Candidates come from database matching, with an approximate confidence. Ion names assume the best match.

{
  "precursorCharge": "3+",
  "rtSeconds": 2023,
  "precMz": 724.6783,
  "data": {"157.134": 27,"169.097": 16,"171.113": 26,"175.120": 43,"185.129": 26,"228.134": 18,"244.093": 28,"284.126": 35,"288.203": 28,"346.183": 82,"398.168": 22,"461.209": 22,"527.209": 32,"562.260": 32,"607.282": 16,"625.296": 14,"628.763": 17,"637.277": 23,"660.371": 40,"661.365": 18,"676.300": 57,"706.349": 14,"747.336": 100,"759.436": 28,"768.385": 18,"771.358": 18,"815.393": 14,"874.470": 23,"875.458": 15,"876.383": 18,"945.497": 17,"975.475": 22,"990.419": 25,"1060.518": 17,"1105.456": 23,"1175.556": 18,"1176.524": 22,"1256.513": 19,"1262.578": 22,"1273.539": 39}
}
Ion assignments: y1 at 175.120; y3 at 346.183; y4 at 461.209; y5 at 562.260; y6 at 676.300; y7 at 747.336; y8 at 876.383; y9 at 990.419; y10 at 1105.456; y12 at 1273.539; y12^2 at 637.277; b2 at 171.113; y12-NH3 at 1256.513; y12-NH3^2 at 628.763; y15-NH3^2 at 771.358; b8-H2O at 768.385; internal PA at 169.097; internal IN at 228.134; internal NE at 244.093; internal PAD at 284.126; internal PADN at 398.168; internal PADNE at 527.209
Plausible peptides:
- AVINESATLPADNEANTDGNR: 0.99
Modified residues: none; Calculated monoisotopic mass: 2171.0091 Da; Bond coverage: 11 of 20; Measured neutral mass: 2171.013 Da; Residues the ladder does not order: A1-V2, I3-L9, P10-A11, G19-N20

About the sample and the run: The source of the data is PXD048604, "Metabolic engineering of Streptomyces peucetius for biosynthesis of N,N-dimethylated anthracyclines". Sample source (organism): Streptomyces peucetius subsp. caesius. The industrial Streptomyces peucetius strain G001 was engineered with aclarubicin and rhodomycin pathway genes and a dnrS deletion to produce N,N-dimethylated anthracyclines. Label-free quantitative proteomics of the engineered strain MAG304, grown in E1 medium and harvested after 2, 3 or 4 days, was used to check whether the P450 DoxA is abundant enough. Enzyme used for proteolysis: trypsin. The instrument in this experiment was Q Exactive HF; ions were fragmented by HCD.